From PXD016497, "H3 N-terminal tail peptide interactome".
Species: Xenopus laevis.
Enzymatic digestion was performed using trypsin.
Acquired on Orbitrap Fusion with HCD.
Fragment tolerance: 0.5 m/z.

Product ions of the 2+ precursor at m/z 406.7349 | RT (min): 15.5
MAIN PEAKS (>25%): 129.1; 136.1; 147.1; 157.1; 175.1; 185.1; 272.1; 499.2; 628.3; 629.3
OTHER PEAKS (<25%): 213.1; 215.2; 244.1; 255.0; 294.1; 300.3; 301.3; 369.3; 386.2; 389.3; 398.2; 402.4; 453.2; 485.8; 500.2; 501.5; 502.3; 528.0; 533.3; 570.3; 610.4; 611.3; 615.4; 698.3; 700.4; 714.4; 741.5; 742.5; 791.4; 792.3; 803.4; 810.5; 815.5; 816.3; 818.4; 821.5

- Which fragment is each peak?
  157.1: a2 or y1-H2O | 175.1: y1 | 185.1: b2 | 255.0: y2-NH3 | 272.1: y2 | 386.2: y3 | 499.2: y4 | 500.2: y4+i | 628.3: y5 | 629.3: y5+i | 741.5: y6 | 742.5: y6+i

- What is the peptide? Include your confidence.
  1) ALELNPR, confident, 99%

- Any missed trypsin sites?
  None were missed.